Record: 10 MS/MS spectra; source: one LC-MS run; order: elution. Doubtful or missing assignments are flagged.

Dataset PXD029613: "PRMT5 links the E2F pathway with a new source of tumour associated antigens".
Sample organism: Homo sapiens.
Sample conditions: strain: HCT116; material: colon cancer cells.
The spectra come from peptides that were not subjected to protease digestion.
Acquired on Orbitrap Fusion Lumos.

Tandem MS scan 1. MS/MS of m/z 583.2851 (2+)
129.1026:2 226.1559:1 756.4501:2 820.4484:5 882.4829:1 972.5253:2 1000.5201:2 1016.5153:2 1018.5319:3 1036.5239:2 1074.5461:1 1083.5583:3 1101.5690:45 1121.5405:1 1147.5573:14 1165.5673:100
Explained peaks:
756.4501  y6-CH4SO
820.4484  y6
972.5253  a8
1000.5201  b8
1036.5239  y8
1165.5673  precursor
Best candidate: ETDRRTLQM(ox), very likely, 90%

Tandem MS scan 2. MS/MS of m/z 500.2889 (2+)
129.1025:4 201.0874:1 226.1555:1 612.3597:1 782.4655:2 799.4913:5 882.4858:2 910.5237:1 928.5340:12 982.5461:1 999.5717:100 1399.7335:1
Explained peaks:
201.0874  b2
612.3597  y5-NH3
782.4655  y7-NH3
799.4913  y7
910.5237  b8
928.5340  y8
999.5717  precursor
Best candidate: AEAVQRVRA, very likely, 90%

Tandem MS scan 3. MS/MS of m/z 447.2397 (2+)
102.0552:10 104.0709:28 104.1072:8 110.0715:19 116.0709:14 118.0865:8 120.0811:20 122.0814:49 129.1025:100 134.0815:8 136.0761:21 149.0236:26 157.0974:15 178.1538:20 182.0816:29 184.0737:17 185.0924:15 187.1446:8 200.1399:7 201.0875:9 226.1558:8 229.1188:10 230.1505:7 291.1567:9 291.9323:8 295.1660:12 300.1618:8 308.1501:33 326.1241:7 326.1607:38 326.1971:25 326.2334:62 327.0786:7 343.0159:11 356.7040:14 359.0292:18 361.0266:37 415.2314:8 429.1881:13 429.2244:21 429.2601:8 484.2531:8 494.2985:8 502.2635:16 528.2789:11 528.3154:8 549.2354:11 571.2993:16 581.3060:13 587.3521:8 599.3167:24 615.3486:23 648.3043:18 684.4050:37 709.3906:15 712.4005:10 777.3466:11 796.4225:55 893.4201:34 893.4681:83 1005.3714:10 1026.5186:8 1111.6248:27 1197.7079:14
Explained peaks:
136.0761  imm(Y)
157.0974  a2
182.0816  y1
185.0924  b2
291.1567  b6-H2O++
295.1660  y2
300.1618  b6++
356.7040  b7++
415.2314  NTKA internal
494.2985  y4
528.2789  b5
581.3060  b6-H2O
599.3167  b6
684.4050  a7
709.3906  y6
712.4005  b7
796.4225  y7
Best candidate: PSNTKALY, near certain, 99%

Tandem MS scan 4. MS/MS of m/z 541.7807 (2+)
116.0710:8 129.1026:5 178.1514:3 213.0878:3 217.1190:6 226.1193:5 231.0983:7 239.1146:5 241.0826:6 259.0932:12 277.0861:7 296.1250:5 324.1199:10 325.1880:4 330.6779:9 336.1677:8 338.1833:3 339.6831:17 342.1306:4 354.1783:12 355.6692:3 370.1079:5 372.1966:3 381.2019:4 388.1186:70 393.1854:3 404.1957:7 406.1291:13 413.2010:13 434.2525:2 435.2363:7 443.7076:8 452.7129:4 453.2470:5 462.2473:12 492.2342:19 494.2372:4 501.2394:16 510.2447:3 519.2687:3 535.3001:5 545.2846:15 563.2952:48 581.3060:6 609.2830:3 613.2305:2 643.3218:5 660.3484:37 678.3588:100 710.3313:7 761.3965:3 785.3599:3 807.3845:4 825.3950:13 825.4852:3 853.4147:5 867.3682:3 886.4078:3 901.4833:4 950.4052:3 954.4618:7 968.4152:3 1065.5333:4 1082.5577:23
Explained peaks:
853.4147  y7
901.4833  b8
954.4618  y8
1082.5577  precursor
Best candidate: KTSDKPLMY, likely, 70%
Likely also present: EEM(ox)PQVHTP (2+), giving y1 116.0710, y2 217.1190, b2 259.0932, y3 354.1783, b3 406.1291, y4 453.2470, y5 581.3060, y6 678.3588, y7 825.3950, b7 867.3682, b8 968.4152

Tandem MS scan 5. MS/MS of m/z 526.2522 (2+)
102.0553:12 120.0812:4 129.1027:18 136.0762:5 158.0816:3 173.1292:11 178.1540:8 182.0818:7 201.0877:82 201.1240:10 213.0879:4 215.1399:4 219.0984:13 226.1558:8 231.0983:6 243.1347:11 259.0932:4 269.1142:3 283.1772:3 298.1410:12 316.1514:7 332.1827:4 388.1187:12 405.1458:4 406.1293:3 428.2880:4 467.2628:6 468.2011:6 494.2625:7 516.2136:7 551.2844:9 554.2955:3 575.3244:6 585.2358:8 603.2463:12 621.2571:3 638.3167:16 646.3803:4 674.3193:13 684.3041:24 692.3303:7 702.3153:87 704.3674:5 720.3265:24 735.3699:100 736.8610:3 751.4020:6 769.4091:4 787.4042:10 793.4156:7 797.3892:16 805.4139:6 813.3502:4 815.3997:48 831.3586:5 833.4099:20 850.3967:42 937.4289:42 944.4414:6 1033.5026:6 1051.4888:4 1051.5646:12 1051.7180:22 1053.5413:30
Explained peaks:
102.0553  a1
201.0877  y2-H2O
219.0984  y2
231.0983  a2
259.0932  b2
332.1827  y3
388.1187  b3-H2O
406.1293  b3
428.2880  KSVI internal
516.2136  b4-H2O
603.2463  b5-H2O
621.2571  b5
646.3803  y6
692.3303  a6
702.3153  b6-H2O
720.3265  b6
769.4091  b7-CH4SO
793.4156  y7
805.4139  a7
815.3997  b7-H2O
833.4099  b7
944.4414  b8-H2O
Best candidate: EEM(ox)KSVIEA, near certain, 99%

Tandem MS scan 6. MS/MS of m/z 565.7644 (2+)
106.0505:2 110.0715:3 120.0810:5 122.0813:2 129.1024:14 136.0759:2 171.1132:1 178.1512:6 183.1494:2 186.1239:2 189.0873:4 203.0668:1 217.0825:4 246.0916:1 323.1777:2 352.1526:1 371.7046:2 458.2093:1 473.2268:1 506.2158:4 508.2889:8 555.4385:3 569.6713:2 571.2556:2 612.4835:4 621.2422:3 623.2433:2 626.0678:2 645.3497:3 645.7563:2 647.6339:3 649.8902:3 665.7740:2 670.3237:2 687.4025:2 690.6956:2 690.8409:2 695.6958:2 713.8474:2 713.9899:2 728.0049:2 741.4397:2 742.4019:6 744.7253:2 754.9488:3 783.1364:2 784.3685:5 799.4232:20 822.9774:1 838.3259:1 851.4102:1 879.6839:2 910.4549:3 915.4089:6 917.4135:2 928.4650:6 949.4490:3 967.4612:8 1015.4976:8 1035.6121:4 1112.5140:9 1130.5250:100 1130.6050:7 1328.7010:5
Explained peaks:
110.0715  imm(H)
136.0759  imm(Y)
203.0668  b2
323.1777  y5++
371.7046  y6++
508.2889  y4
623.2433  b6
645.3497  y5
742.4019  y6
799.4232  y7
910.4549  y8-H2O
928.4650  y8
949.4490  b9
1015.4976  y9
1130.5250  precursor
Best candidate: DSEGPHGLRY, near certain, 99%

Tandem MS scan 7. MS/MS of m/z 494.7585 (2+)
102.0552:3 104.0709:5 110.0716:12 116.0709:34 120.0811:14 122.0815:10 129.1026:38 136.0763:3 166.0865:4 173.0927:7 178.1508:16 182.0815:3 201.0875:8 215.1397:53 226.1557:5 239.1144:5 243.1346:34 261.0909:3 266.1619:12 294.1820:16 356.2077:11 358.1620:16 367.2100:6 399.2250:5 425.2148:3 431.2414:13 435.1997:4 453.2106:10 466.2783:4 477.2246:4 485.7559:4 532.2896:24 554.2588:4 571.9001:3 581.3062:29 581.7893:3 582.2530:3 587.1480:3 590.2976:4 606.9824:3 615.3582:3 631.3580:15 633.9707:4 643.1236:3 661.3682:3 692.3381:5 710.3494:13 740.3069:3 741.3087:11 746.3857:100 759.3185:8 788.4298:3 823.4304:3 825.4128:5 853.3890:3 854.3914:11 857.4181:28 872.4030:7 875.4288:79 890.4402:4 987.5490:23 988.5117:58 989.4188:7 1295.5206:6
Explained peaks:
102.0552  imm(E)
110.0716  imm(H)
120.0811  imm(F)
166.0865  y1
215.1397  a2
239.1144  TH internal
243.1346  b2
266.1619  HK internal
294.1820  y2
358.1620  b3
367.2100  THK internal
431.2414  y3
453.2106  DVTH internal
466.2783  VTHK internal
485.7559  precursor-H2O++
532.2896  y4
631.3580  y5
746.3857  y6
823.4304  b7
857.4181  y7-H2O
875.4288  y7
988.5117  precursor
Best candidate: LEDVTHKF, near certain, 99%

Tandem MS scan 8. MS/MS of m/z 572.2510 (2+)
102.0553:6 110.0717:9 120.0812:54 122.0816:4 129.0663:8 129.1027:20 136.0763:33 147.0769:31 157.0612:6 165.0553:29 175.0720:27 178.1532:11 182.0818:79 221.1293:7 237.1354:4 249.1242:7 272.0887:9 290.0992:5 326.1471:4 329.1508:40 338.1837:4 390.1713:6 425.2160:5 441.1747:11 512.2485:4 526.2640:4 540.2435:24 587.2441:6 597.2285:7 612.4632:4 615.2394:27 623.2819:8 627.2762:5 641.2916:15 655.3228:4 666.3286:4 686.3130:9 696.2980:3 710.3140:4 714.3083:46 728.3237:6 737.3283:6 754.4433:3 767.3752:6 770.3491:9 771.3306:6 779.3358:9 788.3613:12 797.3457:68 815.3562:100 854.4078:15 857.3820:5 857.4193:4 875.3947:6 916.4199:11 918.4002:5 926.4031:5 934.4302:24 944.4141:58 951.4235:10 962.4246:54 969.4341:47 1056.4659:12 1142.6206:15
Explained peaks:
110.0717  imm(H)
120.0812  imm(F)
136.0763  imm(Y)
147.0769  a2
157.0612  b2-H2O
175.0720  b2
182.0818  y1
221.1293  TF-CO internal
237.1354  HV internal
249.1242  TF internal
272.0887  b3-H2O
290.0992  b3
326.1471  STH internal
329.1508  y2
338.1837  THV internal
425.2160  STHV internal
441.1747  DSTH internal
587.2441  a6
597.2285  b6-H2O
615.2394  b6
666.3286  y5
686.3130  a7
696.2980  b7-H2O
714.3083  b7
767.3752  y6
797.3457  b8-H2O
815.3562  b8
854.4078  y7
934.4302  a9
944.4141  b9-H2O
951.4235  y8-H2O
962.4246  b9
969.4341  y8
1056.4659  y9
Best candidate: SSDSTHVTFY, near certain, 99%

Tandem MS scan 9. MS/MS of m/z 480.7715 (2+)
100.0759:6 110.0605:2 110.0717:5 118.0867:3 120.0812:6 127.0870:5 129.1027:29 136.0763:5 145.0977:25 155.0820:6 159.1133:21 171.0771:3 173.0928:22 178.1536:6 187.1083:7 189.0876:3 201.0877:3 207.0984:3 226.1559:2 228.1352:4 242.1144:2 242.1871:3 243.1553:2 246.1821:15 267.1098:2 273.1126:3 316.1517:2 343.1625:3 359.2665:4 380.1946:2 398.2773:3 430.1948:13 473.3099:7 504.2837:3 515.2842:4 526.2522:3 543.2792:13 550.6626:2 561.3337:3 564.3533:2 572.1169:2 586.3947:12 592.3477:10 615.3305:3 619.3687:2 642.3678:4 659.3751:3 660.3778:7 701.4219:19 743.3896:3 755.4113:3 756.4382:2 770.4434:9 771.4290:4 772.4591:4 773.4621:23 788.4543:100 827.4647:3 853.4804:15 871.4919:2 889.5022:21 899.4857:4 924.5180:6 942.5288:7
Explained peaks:
100.0759  y1-H2O
118.0867  y1
145.0977  a2
155.0820  b2-H2O
171.0771  TS-H2O internal
173.0928  b2
189.0876  TS internal
228.1352  LN internal
242.1144  b3-H2O
242.1871  IK internal
246.1821  y2
316.1517  SDL internal
343.1625  DLN internal
359.2665  y3
430.1948  SDLN internal
473.3099  y4
586.3947  y5
701.4219  y6
770.4434  y7-H2O
771.4290  y7-NH3
788.4543  y7
871.4919  y8-H2O
889.5022  y8
Best candidate: ATSDLNIKV, near certain, 99%

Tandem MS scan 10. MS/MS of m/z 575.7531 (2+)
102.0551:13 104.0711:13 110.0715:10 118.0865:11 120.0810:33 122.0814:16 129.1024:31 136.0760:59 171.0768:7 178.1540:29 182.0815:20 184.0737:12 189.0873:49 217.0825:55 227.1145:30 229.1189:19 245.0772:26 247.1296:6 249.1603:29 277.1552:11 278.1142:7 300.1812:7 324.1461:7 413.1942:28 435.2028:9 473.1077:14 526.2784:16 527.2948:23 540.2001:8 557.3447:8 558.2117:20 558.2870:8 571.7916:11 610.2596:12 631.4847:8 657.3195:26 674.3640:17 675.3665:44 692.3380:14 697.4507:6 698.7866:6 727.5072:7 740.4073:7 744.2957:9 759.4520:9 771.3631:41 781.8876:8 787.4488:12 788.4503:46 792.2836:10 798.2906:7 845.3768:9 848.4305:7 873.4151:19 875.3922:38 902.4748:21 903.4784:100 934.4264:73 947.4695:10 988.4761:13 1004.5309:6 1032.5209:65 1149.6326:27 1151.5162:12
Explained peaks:
102.0551  imm(E)
110.0715  imm(H)
136.0760  imm(Y)
189.0873  a2
217.0825  b2
227.1145  y2
413.1942  y3
526.2784  y4
657.3195  y5
771.3631  y6
934.4264  y7
Best candidate: SEYNMLWHA, near certain, 99%
Likely also present: RLQEFIDEV (2+), giving y1 118.0865, y2 247.1296, b4 527.2948, b5 674.3640, b6 787.4488, b7 902.4748